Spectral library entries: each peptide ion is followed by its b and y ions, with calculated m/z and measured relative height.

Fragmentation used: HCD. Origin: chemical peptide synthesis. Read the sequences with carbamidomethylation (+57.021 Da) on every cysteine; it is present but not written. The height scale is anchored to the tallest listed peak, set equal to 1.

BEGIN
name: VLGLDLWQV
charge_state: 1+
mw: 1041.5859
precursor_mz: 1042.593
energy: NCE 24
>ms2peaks
246.145   0.070 = y2 / 432.224   0.250 = y3 /
498.292   0.330 = b5 / 545.308   0.070 = y4 /
611.376   0.480 = b6 / 660.335   0.050 = y5 /
797.456   1.000 = b7 / 830.441   0.150 = y7 /
925.514   0.880 = b8 / 943.525   0.050 = y8
END

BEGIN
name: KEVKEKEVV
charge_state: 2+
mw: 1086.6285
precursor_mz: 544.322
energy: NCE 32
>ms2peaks
118.086   0.125 = y1 / 217.155   0.578 = y2 /
258.145   0.234 = b2 / 357.213   0.266 = b3 /
436.248   0.391 = b7^2+ / 485.308   0.219 = b4 /
485.782   1.000 = b8^2+ / 614.351   0.219 = b5 /
731.430   0.484 = y6 / 742.446   0.250 = b6 /
830.498   0.672 = y7 / 871.488   0.391 = b7 /
959.541   0.672 = y8
END

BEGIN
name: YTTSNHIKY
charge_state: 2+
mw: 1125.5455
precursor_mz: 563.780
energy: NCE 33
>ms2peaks
182.081   0.200 = y1 / 265.118   0.400 = b2 /
310.176   0.500 = y2 / 381.201   0.040 = y6^2+ /
423.260   0.070 = y3 / 431.725   0.200 = y7^2+ /
473.243   0.080 = b8^2+ / 482.248   0.180 = y8^2+ /
560.319   0.120 = y4 / 674.362   0.120 = y5 /
704.300   0.220 = b6 / 761.394   0.270 = y6 /
817.384   0.120 = b7 / 862.442   1.000 = y7 /
945.479   0.070 = b8 / 963.489   0.550 = y8
END

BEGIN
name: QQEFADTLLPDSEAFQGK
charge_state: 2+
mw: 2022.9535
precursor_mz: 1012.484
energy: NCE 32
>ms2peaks
147.113   0.030 = y1 / 204.134   0.090 = y2 /
257.124   0.120 = b2 / 332.193   0.130 = y3 /
386.167   0.100 = b3 / 479.261   0.170 = y4 /
533.235   0.040 = b4 / 550.298   0.150 = y5 /
604.273   0.020 = b5 / 679.341   0.030 = y6 /
719.299   0.020 = b6 / 766.373   0.180 = y7 /
881.400   0.050 = y8 / 933.431   0.020 = b8 /
978.453   1.000 = y9 / 1046.515   0.020 = b9 /
1091.537   0.270 = y10 / 1204.621   0.080 = y11 /
1305.668   0.080 = y12 / 1420.695   0.100 = y13 /
1491.733   0.070 = y14 / 1638.801   0.040 = y15 /
1767.844   0.020 = y16
END

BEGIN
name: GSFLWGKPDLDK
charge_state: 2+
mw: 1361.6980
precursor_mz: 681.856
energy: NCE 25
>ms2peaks
145.061   0.010 = b2 / 147.113   0.220 = y1 /
262.140   0.160 = y2 / 292.129   0.650 = b3 /
375.224   0.280 = y3 / 405.213   0.470 = b4 /
479.753   0.260 = y8^2+ / 490.251   0.020 = y4 /
536.295   0.360 = y9^2+ / 587.304   0.470 = y5 /
591.293   0.280 = b5 / 609.830   0.300 = y10^2+ /
648.314   0.070 = b6 / 653.346   0.060 = y11^2+ /
715.398   0.120 = y6 / 772.420   1.000 = y7 /
776.409   0.050 = b7 / 958.499   0.900 = y8 /
988.489   0.150 = b9 / 1071.583   0.140 = y9 /
1101.573   0.050 = b10 / 1216.600   0.130 = b11 /
1218.652   0.010 = y10
END

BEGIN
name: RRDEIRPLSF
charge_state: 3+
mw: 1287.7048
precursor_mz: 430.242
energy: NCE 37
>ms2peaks
157.108   0.200 = b2^2+ / 166.086   1.000 = y1 /
214.622   1.000 = b3^2+ / 253.118   0.340 = y2 /
279.143   0.440 = b4^2+ / 313.210   0.020 = b2 /
335.685   0.260 = b5^2+ / 413.736   0.060 = b6^2+ /
428.236   0.080 = b3 / 462.262   0.060 = b7^2+ /
463.255   0.060 = y4 / 518.804   0.140 = b8^2+ /
557.279   0.040 = b4 / 619.356   0.060 = y5 /
670.363   0.060 = b5 / 732.440   0.140 = y6 /
861.483   0.160 = y7 / 976.510   0.060 = y8
END

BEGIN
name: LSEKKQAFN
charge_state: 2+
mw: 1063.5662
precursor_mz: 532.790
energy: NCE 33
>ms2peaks
133.061   0.520 = y1 / 201.123   0.350 = b2 /
280.129   0.350 = y2 / 368.211   0.170 = y6^2+ /
432.732   0.130 = y7^2+ / 458.261   0.110 = b4 /
466.764   0.260 = b8^2+ / 476.248   1.000 = y8^2+ /
607.320   0.260 = y5 / 735.415   0.220 = y6 /
785.452   0.220 = b7 / 864.457   0.170 = y7 /
932.520   0.110 = b8 / 951.489   0.300 = y8
END

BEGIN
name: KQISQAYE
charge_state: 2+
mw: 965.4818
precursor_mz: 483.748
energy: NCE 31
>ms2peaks
148.060   0.816 = y1 / 257.161   0.061 = b2 /
293.171   0.020 = b5^2+ / 311.124   0.531 = y2 /
328.690   0.020 = b6^2+ / 370.245   0.224 = b3 /
382.161   0.020 = y3 / 457.277   0.061 = b4 /
585.336   0.388 = b5 / 656.373   1.000 = b6 /
819.436   0.163 = b7
END

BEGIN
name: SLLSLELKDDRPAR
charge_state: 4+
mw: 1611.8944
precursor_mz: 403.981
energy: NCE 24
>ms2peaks
175.119   0.030 = y1 / 201.123   0.340 = b2 /
250.159   0.070 = y4^2+ / 307.672   0.660 = y5^2+ /
314.207   0.020 = b3 / 324.186   0.030 = y8^3+ /
343.209   0.020 = y3 / 365.186   0.030 = y6^2+ /
367.200   0.020 = y9^3+ / 404.895   0.220 = y10^3+ /
429.233   0.070 = y7^2+ / 433.905   0.450 = y11^3+ /
471.600   1.000 = y12^3+ / 485.775   0.230 = y8^2+ /
499.310   0.040 = y4 / 509.295   0.030 = y13^3+ /
550.296   0.430 = y9^2+ / 606.838   0.490 = y10^2+ /
614.337   0.020 = y5 / 650.354   0.770 = y11^2+ /
706.896   0.020 = y12^2+
END

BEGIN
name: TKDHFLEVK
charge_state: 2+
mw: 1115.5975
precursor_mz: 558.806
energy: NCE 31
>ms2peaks
147.113   1.000 = y1 / 230.150   0.330 = b2 /
246.181   0.760 = y2 / 345.177   0.200 = b3 /
371.698   0.030 = b6^2+ / 375.224   0.060 = y3 /
436.219   0.230 = b7^2+ / 444.235   0.130 = y7^2+ /
482.236   0.070 = b4 / 485.753   0.060 = b8^2+ /
488.308   0.170 = y4 / 508.282   0.200 = y8^2+ /
629.304   0.130 = b5 / 635.376   0.260 = y5 /
742.388   0.180 = b6 / 772.435   0.440 = y6 /
871.431   0.590 = b7 / 887.462   0.860 = y7 /
970.499   0.330 = b8
END

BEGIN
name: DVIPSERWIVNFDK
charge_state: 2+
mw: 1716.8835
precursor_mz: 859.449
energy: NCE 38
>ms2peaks
147.113   0.400 = y1 / 215.103   1.000 = b2 /
262.140   0.480 = y2 / 328.187   0.040 = b3 /
409.208   0.250 = y3 / 492.251   0.050 = b8^2+ /
523.251   0.200 = y4 / 539.296   0.020 = y8^2+ /
622.320   0.140 = y5 / 695.859   0.210 = y11^2+ /
735.404   0.030 = y6 / 797.415   0.090 = b7 /
921.483   0.030 = y7 / 983.495   0.220 = b8 /
1077.584   0.060 = y8 / 1096.579   0.100 = b9 /
1195.647   0.090 = b10 / 1206.627   0.020 = y9 /
1293.659   0.060 = y10 / 1309.690   0.120 = b11 /
1390.711   0.720 = y11 / 1456.758   0.040 = b12 /
1503.795   0.030 = y12 / 1571.785   0.070 = b13
END